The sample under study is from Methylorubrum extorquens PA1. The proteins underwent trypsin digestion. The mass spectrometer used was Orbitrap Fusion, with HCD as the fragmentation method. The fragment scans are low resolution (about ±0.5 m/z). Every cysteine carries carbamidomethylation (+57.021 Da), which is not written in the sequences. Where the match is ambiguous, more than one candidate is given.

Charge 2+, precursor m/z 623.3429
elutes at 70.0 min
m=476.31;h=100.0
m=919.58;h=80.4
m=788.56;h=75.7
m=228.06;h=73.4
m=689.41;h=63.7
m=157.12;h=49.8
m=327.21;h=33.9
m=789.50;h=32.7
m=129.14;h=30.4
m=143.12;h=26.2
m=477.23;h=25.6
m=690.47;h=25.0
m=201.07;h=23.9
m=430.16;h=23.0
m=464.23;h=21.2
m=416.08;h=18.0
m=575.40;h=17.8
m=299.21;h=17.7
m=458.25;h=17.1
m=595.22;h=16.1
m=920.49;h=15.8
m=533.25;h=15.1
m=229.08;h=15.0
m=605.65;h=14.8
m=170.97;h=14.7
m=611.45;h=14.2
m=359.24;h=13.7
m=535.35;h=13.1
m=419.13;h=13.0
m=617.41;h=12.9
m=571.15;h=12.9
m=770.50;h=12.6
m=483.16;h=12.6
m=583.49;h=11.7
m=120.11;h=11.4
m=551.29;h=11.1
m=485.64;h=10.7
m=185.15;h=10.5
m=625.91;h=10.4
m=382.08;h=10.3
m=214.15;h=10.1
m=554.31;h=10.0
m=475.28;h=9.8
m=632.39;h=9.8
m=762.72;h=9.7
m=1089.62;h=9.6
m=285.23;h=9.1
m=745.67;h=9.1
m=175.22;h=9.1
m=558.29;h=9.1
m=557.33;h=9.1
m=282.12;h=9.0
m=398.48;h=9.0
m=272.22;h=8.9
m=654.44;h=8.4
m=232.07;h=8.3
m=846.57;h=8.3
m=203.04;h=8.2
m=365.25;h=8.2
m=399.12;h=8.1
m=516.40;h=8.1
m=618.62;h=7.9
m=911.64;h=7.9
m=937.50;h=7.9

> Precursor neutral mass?
Subtract 1.00728 from the m/z and multiply the result by 2: 1244.671 Da.

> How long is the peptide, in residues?
Number of residues: 12.

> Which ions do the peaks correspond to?
y1 at 175.22, y2 at 232.07, y4 at 476.31, y5 at 575.40, y6 at 689.41, y7 at 788.56, y8 at 919.58, y10 at 1089.62, b2 at 157.12, b3 at 228.06, b4 at 327.21, b5 at 458.25, b8 at 770.50, y2-H2O at 214.15, y5-NH3 at 558.29, b7-NH3 at 654.44, a2 at 129.14, a4 at 299.21, b6 or y5-H2O at 557.33, immonium F at 120.11, y4 13C at 477.23, y6 13C at 690.47, y7 13C at 789.50, y8 13C at 920.49

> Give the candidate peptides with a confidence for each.
GVAVMVNVPFGR (prob. 99%)

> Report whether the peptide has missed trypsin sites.
No site was missed.

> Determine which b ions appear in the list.
b2, b3, b4, b5 and b8.